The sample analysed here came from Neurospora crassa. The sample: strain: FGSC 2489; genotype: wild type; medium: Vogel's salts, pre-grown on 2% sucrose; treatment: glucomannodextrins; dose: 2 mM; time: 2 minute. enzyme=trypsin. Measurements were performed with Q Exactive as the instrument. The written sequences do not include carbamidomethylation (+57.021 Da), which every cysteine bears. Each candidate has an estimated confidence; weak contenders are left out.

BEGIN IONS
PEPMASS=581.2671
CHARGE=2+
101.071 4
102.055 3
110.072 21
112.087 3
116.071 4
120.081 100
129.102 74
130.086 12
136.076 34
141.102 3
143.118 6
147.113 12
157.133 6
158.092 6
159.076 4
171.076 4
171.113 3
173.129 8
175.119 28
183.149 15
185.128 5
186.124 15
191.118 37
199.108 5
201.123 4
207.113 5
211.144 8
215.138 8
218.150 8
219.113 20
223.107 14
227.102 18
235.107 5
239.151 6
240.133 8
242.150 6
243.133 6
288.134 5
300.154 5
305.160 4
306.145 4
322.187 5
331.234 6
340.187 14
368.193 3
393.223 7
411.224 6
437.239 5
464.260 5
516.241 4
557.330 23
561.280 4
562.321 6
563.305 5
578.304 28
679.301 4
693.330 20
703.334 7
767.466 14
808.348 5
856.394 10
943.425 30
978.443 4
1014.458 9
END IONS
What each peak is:
112.087 imm(R-NH3)
120.081 imm(F)
136.076 imm(Y)
158.092 y1-NH3
159.076 int. AS
175.119 y1
191.118 a2
219.113 b2
288.134 b3-H2O
305.160 y2-NH3
306.145 b3
322.187 y2
393.223 y3
464.260 y4
561.280 y5-NH3
578.304 y5
693.330 y6
856.394 y7
943.425 y8
1014.458 y9
Proposed peptides:
* FASYDNAAFR - very strong
PTMs: none | Formula: C53H72N14O16 | Theoretical neutral mass: 1160.5251 Da | Error: -4.7 ppm | Share of listed intensity explained: 47% | Bonds covered: 9 of 9 | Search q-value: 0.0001 | Protein: R3H domain-containing protein (NCU05343, V5IP92) | Residues: 68-77 | Observed mass: 1160.520 Da | Stretches of unproven order: none